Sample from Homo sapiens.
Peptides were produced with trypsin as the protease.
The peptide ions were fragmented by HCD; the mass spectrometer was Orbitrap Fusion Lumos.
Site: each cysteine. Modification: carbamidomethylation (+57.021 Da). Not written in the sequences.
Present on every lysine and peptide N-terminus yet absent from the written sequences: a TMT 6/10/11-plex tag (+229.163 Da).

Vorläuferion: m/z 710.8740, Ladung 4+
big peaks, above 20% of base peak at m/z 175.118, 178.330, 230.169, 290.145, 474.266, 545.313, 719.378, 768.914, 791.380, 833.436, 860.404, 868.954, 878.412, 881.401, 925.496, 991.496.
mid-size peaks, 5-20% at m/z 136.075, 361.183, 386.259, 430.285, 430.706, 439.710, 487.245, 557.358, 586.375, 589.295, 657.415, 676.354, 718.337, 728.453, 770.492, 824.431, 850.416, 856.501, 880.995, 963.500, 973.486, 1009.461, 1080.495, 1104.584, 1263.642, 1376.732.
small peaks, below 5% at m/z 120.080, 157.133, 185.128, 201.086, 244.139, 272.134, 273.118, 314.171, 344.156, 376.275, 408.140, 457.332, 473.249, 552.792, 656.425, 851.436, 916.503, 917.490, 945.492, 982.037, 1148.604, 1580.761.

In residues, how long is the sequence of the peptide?
Residue count: 21.

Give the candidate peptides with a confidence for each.
SLDMDSIIAEVKAQYEDIAN(+0.98)R
Confidence in the match: 0.99

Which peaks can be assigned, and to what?
b6 878.412; y13^2 868.954; b6-H2O 860.404; y14^2 925.496; b7 991.496; b5 791.380; y12^2 833.436; b3 545.313; y10^2 719.378; y11^2 768.914; y4 474.266; y7 881.401; y1 175.118; whole tag 230.169; y2 290.145; b7-H2O 973.486; y9 1080.495; int(AEVK) 657.415; a7 963.500; b4 676.354; y6 718.337; y5 589.295; int(EVK) 586.375; y3 361.183; a6 850.416; b8 1104.584; imm. Y 136.075; y8 1009.461; b2 430.285; y12-H2O^2 824.431; b12^2 880.995; int(KAQ) 557.358; y15^2 982.037; y2-NH3 273.118; y2-H2O 272.134; int(VK) 457.332; int(IA-CO) 157.133; int(IA) 185.128; y3-NH3 344.156; int(YED) 408.140; int(AE) 201.086; int(IAE) 314.171; int(VKAQ) 656.425

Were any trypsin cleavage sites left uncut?
Yes: after K12 (1 in all).